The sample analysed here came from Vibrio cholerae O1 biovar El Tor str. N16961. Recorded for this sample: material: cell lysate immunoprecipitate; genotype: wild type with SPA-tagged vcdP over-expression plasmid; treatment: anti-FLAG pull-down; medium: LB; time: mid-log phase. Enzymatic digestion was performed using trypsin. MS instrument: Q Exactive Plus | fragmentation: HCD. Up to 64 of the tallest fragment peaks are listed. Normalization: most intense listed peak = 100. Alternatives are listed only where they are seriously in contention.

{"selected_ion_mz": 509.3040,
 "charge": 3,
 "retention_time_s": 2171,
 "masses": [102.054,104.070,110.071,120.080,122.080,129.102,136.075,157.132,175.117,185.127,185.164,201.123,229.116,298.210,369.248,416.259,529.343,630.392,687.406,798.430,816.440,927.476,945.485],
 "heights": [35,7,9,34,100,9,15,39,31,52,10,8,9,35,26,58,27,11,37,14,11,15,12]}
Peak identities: 102.054 = imm. E; 157.132 = a2; 175.117 = y1; 185.127 = b2; 201.123 = int VE-28; 229.116 = int VE; 298.210 = b3; 369.248 = b4; 416.259 = y3; 529.343 = y4; 630.392 = y5; 687.406 = y6; 798.430 = y7-18; 816.440 = y7; 927.476 = y8-18; 945.485 = y8
Rank 1: IALAIVEEGTIIQR
Certainty: 99%
Mods: none
Theoretical neutral mass: 1524.8875 Da
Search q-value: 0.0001
From protein: N-acetylmannosamine kinase (nanK, Q9KR61)
Residues: 13-26
Organism: Vibrio cholerae
Stretches of unproven order: I1-A2, I5-V6, I12-Q13